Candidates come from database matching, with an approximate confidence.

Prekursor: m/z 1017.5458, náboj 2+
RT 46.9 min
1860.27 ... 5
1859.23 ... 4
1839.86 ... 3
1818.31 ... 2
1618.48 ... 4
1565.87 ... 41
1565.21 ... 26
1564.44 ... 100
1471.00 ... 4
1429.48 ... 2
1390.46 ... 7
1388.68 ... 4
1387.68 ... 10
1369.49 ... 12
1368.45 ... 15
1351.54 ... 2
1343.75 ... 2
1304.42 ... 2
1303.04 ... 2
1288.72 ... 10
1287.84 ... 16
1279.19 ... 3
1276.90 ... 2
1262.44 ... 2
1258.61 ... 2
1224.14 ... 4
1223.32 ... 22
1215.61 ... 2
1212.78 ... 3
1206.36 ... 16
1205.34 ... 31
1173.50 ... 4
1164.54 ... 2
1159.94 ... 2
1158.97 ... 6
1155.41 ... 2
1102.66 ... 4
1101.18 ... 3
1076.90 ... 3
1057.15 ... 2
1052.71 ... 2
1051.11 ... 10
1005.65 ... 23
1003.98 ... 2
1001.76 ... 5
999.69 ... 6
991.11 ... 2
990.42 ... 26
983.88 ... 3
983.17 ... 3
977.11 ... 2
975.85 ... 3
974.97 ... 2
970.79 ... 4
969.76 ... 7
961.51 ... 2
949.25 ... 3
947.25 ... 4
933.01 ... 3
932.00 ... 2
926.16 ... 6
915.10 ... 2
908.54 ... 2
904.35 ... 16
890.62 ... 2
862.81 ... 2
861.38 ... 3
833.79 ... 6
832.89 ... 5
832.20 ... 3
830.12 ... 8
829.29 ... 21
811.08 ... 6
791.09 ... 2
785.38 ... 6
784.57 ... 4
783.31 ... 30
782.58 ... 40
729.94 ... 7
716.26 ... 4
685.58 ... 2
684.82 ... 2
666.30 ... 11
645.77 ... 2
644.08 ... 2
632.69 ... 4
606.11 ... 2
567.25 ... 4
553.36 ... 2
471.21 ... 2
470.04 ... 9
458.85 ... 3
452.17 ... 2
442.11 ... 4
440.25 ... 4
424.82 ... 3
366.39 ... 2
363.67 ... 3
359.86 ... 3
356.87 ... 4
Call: ILSGVPVYPMSDMVEQLR
Chance of being right: 90%
Close rivals: none
Molecular formula: C90H148N22O27S2
Intensity explained: 43%
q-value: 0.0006
Residues whose order the peaks leave open: S3-G4, S11-M13, V14-E15, Q16-R18
Peaks accounted for: a5+ = 442.11 | b5+ = 470.04 | b5+ iso1 = 471.21 | b6+ = 567.25 | y5+ = 644.08 | b7+ = 666.30 | y13++ = 782.58 | b8+ = 829.29 | b8+ iso1 = 830.12 | y14++ = 832.20 | y16++ = 904.35 | b9+ = 926.16 | y8+ = 977.11 | y10+ = 1205.34 | y10+ iso1 = 1206.36 | y11-NH3+ = 1351.54 | y11+ = 1368.45 | y11+ iso1 = 1369.49 | b13+ = 1390.46 | y13+ = 1564.44 | b15+ = 1618.48

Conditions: The material is from Trichococcus patagoniensis. Sample details: strain: DSM 18806T; material: cells; treatment: growth at 0 °C; extract: French press lysate, in-gel tryptic digest; fraction: gel slice d. Digestion: trypsin. The peptide ions were fragmented by CID; the mass spectrometer was LTQ Orbitrap. Fragment m/z values are accurate only to about 0.5.